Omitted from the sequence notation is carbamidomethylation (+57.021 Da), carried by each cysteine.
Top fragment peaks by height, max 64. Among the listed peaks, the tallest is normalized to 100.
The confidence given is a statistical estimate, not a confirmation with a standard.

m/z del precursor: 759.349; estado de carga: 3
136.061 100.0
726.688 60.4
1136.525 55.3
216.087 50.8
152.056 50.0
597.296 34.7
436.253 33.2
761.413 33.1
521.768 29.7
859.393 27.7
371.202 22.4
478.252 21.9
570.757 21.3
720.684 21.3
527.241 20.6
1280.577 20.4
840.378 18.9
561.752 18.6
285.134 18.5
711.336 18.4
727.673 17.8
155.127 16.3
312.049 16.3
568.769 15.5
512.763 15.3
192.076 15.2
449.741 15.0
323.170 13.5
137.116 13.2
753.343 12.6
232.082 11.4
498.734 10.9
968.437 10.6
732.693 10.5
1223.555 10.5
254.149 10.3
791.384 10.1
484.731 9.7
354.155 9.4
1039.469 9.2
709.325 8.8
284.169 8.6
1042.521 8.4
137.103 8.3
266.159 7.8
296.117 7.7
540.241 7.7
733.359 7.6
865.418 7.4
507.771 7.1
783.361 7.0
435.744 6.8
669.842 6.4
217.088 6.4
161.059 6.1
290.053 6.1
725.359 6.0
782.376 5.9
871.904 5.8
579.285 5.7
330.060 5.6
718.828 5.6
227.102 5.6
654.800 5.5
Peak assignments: 155.127: y1+ +K[+8.0142], 284.169: y2+ +E, 371.202: y3+ +S, 597.296: y5+ +PE, 711.336: y6+ +N, 840.378: y7+ +E, 968.437: y8+ +Q, 1039.469: y9+ +A, 1136.525: y10+ +P, 568.769: y10++, 1223.555: y11+ +S, 1280.577: y12+ +G, 709.325: y13++ +H, 871.904: y16++ +PLD, 254.149: b2+ +R[+10.0083]S, 859.393: b7+, 498.734: b8++ +H, 527.241: b9++ +G, 570.757: b10++ +S, 654.800: b12++ +PA, 718.828: b13++ +Q, 783.361: b14++ +E, 137.116: y1-H2O+, 266.159: y2-H2O+, 579.285: y5-H2O+, 323.170: b3-H3PO4+, 436.253: b4-H3PO4+, 761.413: b7-H3PO4+, 449.741: b8-H3PO4++, 478.252: b9-H3PO4++, 1042.521: b10-H3PO4+, 521.768: b10-H3PO4++, 561.752: b10-H2O++, 669.842: b13-H3PO4++, 791.384: b15-H3PO4++, 726.688: precursor-H3PO4+++, 753.343: precursor-H2O+++, 227.102: int(PE), 540.241: int(PAQEN)
Plausible peptides:
- R[+10.0083]SS[+79.9663]LPLDHGSPAQENPESEK[+8.0142], probability 0.80
- R[+10.0083]S[+79.9663]SLPLDHGSPAQENPESEK[+8.0142], probability 0.15
Source protein: DENN domain-containing protein 4C (DENND4C, Q5VZ89)
Neutral mass: 2275.025 Da

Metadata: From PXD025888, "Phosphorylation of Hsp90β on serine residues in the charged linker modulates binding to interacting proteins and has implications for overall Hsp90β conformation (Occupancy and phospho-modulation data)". The sample derives from Homo sapiens. The instrument used was Orbitrap Fusion.